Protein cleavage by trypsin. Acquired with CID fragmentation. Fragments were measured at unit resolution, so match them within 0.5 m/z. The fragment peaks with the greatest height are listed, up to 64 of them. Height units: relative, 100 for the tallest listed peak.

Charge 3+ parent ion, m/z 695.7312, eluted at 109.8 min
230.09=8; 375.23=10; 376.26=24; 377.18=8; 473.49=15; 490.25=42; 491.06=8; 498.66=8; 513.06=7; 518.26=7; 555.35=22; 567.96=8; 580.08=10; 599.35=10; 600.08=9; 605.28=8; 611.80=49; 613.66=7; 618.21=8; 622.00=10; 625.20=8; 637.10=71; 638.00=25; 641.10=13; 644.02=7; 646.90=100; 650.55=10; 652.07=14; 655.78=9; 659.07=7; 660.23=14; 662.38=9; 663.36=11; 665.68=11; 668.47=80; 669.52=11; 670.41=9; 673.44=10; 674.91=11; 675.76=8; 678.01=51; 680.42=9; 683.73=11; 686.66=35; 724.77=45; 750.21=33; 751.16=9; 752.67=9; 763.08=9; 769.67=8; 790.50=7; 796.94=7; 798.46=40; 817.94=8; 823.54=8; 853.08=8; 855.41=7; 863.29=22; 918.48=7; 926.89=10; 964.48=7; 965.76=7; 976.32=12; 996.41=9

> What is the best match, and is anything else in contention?
- [TMT6plex]-QIEDPLAILILFDEAR, probability 0.99

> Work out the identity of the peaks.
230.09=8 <?>; 375.23=10 <?>; 376.26=24 <?>; 377.18=8 <?>; 473.49=15 <?>; 490.25=42 <y4+>; 491.06=8 <y4+ M+1>; 498.66=8 <b7++>; 513.06=7 <?>; 518.26=7 <?>; 555.35=22 <b8++>; 567.96=8 <?>; 580.08=10 <?>; 599.35=10 <?>; 600.08=9 <b3+>; 605.28=8 <?>; 611.80=49 <b9++>; 613.66=7 <?>; 618.21=8 <?>; 622.00=10 <?>; 625.20=8 <?>; 637.10=71 <y5+>; 638.00=25 <y5+ M+1>; 641.10=13 <?>; 644.02=7 <?>; 646.90=100 <?>; 650.55=10 <?>; 652.07=14 <?>; 655.78=9 <?>; 659.07=7 <?>; 660.23=14 <?>; 662.38=9 <?>; 663.36=11 <?>; 665.68=11 <?>; 668.47=80 <b10++>; 669.52=11 <?>; 670.41=9 <?>; 673.44=10 <?>; 674.91=11 <?>; 675.76=8 <?>; 678.01=51 <?>; 680.42=9 <?>; 683.73=11 <?>; 686.66=35 <?>; 724.77=45 <b11++>; 750.21=33 <y6+>; 751.16=9 <y6+ M+1>; 752.67=9 <?>; 763.08=9 <?>; 769.67=8 <?>; 790.50=7 <?>; 796.94=7 <?>; 798.46=40 <b12++>; 817.94=8 <?>; 823.54=8 <?>; 853.08=8 <?>; 855.41=7 <y15-H2O++>; 863.29=22 <y7+>; 918.48=7 <?>; 926.89=10 <?>; 964.48=7 <?>; 965.76=7 <?>; 976.32=12 <y8+>; 996.41=9 <b7+>

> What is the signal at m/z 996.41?
It is b7+ at m/z 996.41: the first 7 residues (QIEDPLA), charge 1+.

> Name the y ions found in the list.
y4, y5, y6, y7 and y8.

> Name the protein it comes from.
Krev interaction trapped protein 1 (KRIT1, O00522), residues 521 to 536.